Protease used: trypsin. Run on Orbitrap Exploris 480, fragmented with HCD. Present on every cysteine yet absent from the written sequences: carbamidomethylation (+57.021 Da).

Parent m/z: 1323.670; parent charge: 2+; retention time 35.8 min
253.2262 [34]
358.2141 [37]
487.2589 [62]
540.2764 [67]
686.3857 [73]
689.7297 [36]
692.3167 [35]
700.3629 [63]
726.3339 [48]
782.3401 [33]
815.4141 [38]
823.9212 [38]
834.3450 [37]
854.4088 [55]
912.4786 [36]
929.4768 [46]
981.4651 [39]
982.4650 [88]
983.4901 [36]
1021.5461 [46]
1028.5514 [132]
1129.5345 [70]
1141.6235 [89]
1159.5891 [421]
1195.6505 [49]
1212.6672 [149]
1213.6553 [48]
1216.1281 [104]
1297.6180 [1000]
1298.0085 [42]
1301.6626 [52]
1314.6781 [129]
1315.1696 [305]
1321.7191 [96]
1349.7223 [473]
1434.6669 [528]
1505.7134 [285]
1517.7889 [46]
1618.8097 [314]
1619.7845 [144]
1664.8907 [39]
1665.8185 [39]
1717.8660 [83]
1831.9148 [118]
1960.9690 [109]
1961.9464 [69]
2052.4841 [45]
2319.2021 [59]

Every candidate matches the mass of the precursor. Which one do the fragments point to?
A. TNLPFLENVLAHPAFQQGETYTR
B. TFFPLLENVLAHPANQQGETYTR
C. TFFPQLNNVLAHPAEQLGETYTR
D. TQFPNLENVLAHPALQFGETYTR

TNLPFLENVLAHPAFQQGETYTR, candidate A.

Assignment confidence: 99%
Identified fragments:
358.2141  internal LPF
487.2589  internal PFLE
540.2764  y4
686.3857  b6
726.3339  y6
854.4088  y7
929.4768  b8
982.4650  y8
1028.5514  b9
1129.5345  y9
1141.6235  b10
1159.5891  y20 2+
1195.6505  b11-NH3
1212.6672  b11
1216.1281  y21 2+
1297.6180  y11
1314.6781  p-H2O 2+
1315.1696  p-NH3 2+
1349.7223  b12
1434.6669  y12
1505.7134  y13
1517.7889  b14
1618.8097  y14
1664.8907  b15
1717.8660  y15
1831.9148  y16
1960.9690  y17